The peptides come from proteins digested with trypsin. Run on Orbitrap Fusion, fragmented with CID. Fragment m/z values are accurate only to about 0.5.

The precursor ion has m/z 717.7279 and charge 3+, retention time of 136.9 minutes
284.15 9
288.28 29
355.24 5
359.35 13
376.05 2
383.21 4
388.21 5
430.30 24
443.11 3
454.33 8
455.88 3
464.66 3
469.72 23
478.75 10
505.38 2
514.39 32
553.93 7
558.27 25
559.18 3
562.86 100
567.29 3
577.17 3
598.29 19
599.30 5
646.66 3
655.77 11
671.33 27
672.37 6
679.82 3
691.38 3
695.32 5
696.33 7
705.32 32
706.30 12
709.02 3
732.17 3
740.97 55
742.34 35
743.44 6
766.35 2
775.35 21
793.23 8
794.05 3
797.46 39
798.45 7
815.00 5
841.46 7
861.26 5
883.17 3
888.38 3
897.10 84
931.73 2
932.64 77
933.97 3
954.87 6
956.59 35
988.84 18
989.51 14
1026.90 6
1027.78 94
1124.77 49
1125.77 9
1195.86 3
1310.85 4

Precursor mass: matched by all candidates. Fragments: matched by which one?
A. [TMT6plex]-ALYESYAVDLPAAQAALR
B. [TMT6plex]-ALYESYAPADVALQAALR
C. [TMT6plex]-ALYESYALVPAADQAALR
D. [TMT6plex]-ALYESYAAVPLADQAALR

[TMT6plex]-ALYESYAPADVALQAALR, listed as B. Match counts for b and y ions: 16 for A, 20 for B, 15 for C and 15 for D.

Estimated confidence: very strong
Annotated peaks: 288.28 y2, 359.35 y3, 430.30 y4, 558.27 y5, 742.34 y7, 841.46 y8, 514.39 y10^2, 562.86 y11^2, 1310.85 b10, 655.77 b10^2, 705.32 b11^2, 740.97 b12^2, 797.46 b13^2, 897.10 b15^2, 932.64 b16^2, 989.51 b17^2, 775.35 b5-H2O, 478.75 y9^2 or b6^2, 598.29 b9^2 or y12^2, 956.59 y9 or b6, 1027.78 y10 or b7, 1124.77 y11 or b8, 559.18 y5 M+1, 743.44 y7 M+1